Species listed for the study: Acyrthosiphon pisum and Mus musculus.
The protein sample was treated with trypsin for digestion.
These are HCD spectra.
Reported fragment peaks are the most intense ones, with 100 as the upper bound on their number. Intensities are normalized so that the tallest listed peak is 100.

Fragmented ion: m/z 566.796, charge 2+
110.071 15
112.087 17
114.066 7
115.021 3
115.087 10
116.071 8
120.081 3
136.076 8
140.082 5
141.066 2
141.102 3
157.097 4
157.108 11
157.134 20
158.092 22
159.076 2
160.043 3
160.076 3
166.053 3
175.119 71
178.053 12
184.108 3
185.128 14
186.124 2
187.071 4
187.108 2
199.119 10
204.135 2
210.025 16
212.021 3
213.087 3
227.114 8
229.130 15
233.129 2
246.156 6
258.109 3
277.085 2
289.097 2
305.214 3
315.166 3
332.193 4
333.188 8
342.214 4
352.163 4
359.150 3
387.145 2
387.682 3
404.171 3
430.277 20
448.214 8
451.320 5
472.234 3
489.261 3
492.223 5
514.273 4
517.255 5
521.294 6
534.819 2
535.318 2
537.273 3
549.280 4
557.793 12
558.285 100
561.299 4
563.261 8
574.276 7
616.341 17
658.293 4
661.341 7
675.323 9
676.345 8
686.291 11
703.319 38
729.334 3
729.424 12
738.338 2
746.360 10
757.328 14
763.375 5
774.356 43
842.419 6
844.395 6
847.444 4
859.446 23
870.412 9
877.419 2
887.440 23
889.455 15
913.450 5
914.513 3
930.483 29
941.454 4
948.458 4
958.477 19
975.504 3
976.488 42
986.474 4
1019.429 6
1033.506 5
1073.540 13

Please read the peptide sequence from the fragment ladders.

The precursor, m/z 566.796 with charge state 2+, has neutral mass 1131.577 Da.

Start at 19.018 (water plus a proton) and follow the y series from the C-terminus:
y1 175.119: +156.101 = R
y2 246.156: +71.037 = A
y4 430.277: +184.121 = perhaps A + L/I (order unknown)
y(n) 616.341: +186.064 = perhaps W, or A + D, or E + G (order unknown)
y(n) 729.424: +113.083 = L/I
y(n) 889.455: +160.031 = C(+57.02)
y(n) 976.488: +87.033 = S
Gap between the last y ion and the whole peptide (MH+): 156.10 = R

Here is the b series, read from the N-terminus and starting from a proton (1.007):
b(n) 404.171: +403.164 = an unread stretch
b(n) 517.255: +113.084 = L/I
b(n) 574.276: +57.021 = G
b(n) 703.319: +129.043 = E
b(n) 774.356: +71.037 = A
b(n) 887.440: +113.084 = L/I
b(n) 958.477: +71.037 = A
Whole peptide (MH+, less water) minus the last b ion: 156.10 = R

The match is RSC(cam)LGEALAR (calculated mass 1131.582 Da). Caveat: nothing in these steps tells L from I.

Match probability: 85%
Fragment assignments:
  558.285 prec-NH3++
  175.119 y1
  774.356 b7
  976.488 y9
  703.319 b6
  930.483 a9
  887.440 b8
  859.446 a8
  158.092 y1-NH3
  430.277 y4
  157.134 internal-AL-CO
  958.477 b9
  616.341 y6
  112.087 R-NH3 immonium
  889.455 y8
  229.130 y2-NH3
  757.328 b7-NH3
  185.128 internal-AL
  729.424 y7
  557.793 prec-H2O++
  686.291 b6-NH3
  157.108 y1-H2O
  746.360 a7
  675.323 a6
  870.412 b8-NH3
  227.114 b2-NH3
  574.276 b5
  246.156 y2
  517.255 b4
  342.214 y3-NH3
  352.163 b6++
  941.454 b9-NH3
  187.071 internal-GE
  258.109 internal-GEA
  387.682 b7++
  404.171 b3
  489.261 a4
  387.145 b3-NH3
  159.076 internal-GE-CO